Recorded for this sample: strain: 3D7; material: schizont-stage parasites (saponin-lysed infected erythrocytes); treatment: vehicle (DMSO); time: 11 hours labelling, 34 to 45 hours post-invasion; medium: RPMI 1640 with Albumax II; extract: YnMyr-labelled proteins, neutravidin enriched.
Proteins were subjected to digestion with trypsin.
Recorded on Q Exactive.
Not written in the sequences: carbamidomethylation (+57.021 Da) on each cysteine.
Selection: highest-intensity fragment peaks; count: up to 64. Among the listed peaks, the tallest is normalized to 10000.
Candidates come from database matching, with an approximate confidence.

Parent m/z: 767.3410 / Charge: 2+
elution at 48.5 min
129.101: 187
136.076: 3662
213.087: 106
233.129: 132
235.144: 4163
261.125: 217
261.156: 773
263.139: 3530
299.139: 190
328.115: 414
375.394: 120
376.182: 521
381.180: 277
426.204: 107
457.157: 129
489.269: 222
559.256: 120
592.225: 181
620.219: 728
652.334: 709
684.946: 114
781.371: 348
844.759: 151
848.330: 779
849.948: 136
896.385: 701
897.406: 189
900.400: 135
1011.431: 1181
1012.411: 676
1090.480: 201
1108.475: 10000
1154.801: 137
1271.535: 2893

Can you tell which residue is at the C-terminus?
The residue is lysine (K).

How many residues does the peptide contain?
Number of residues: 13.

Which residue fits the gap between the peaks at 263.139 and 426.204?
Subtraction gives 163.065, which matches the residue mass of tyrosine (Y) (163.063).

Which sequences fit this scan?
VYYPDDEYIDGGK, probability 99%

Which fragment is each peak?
129.101 = y1-H2O, 136.076 = Imm-Y, 213.087 = internal PD, 233.129 = internal YP-CO, 235.144 = a2, 261.125 = internal YP, 261.156 = y3, 263.139 = b2, 328.115 = internal PDD, 376.182 = y4, 426.204 = b3, 457.157 = internal PDDE, 489.269 = y5, 620.219 = internal PDDEY, 652.334 = y6, 781.371 = y7, 896.385 = y8, 1011.431 = y9, 1090.480 = y10-H2O, 1108.475 = y10, 1271.535 = y11

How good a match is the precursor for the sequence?
By calculation the m/z is 767.3408, which means an error of +0.2 ppm.

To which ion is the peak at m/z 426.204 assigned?
The ion at m/z 426.204 is b3, corresponding to the first 3 residues (VYY), charge 1+.

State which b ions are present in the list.
b2 and b3.

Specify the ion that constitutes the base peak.
Assignment for m/z 1108.475: y10, i.e. the last 10 residues (PDDEYIDGGK), charge 1+.